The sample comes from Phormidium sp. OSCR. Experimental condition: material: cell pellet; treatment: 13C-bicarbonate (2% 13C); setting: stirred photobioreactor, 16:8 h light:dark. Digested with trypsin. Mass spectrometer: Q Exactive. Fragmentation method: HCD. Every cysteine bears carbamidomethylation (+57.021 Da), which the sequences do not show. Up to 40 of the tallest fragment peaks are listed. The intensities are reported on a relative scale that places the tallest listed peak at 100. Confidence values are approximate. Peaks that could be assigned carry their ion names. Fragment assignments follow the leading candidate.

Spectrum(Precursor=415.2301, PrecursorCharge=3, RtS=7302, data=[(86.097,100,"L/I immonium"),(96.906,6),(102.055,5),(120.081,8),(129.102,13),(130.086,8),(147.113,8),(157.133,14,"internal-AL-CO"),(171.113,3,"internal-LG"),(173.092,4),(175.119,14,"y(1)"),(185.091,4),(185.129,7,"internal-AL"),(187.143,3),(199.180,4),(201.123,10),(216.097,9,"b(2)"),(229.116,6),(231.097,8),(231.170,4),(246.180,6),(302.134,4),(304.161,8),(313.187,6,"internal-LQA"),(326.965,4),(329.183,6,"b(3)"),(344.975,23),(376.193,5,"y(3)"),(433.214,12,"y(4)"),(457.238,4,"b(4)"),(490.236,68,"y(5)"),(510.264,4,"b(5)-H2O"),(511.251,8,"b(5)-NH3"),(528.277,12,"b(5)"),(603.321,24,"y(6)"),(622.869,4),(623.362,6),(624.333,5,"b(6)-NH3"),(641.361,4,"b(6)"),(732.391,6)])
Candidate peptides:
1. TNLQALLGGSNR - near certain, 99%
Modified residues: none
Precursor mass error: +0.3 ppm
Share of listed intensity explained: 67%
Measured neutral mass: 1242.668 Da
Residues whose order the peaks leave open: T1-N2, S10-N11